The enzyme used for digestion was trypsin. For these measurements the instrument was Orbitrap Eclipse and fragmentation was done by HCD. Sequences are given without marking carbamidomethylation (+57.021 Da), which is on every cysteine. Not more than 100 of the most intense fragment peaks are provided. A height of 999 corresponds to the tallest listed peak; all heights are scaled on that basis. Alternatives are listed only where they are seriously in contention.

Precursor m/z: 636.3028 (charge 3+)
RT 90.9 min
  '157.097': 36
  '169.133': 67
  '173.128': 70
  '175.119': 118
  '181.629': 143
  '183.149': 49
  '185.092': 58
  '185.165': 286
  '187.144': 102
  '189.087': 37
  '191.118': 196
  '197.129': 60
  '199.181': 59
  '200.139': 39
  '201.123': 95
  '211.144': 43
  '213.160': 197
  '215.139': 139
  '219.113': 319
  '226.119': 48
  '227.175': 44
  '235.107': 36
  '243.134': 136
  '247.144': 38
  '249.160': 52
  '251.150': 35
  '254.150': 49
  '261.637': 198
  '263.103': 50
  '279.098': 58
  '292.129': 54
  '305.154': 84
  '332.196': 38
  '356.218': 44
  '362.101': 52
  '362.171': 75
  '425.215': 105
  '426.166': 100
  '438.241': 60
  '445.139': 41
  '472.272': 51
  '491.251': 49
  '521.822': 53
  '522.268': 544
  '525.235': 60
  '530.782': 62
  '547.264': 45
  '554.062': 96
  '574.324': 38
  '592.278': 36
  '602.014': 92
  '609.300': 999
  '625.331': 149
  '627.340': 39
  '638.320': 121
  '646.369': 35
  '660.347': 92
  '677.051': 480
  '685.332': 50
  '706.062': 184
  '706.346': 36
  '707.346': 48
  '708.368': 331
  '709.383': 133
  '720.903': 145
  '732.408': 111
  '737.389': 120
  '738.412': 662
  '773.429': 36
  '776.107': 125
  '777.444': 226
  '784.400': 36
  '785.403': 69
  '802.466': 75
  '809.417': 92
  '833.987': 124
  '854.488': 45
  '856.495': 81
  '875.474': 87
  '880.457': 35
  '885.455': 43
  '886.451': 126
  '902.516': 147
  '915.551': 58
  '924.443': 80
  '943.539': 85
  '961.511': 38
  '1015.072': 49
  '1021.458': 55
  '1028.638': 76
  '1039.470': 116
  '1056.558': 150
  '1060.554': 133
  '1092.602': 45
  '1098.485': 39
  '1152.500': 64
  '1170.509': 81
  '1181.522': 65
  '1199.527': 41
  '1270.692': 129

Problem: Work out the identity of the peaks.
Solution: 175.119 y1, 185.165 a2, 213.160 b2, 261.637 y4 2+, 305.154 y5 2+, 362.101 internal-MDD, 362.171 internal-DFV, 425.215 y3, 426.166 internal-YDF, 491.251 b4, 522.268 y4, 525.235 internal-YDFV, 592.278 y5-NH3, 609.300 y5, 638.320 b5, 708.368 y6, 737.389 b6, 809.417 y7, 924.443 y8, 1021.458 y9-H2O, 1039.470 y9, 1098.485 b9, 1152.500 y10-H2O, 1170.509 y10, 1181.522 b10-H2O, 1199.527 b10

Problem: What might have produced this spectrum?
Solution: VLYDFVMDDTVSPYSR
ID confidence: almost certain, 99%
Runners-up: none close
Likely also present: FALPSPQHILGLPIGQHIYLSSR [z=4] - 219.113 b2, 332.196 b3, 625.331 y5, 738.412 y6, 875.474 y7, 1060.554 y9, 1270.692 y11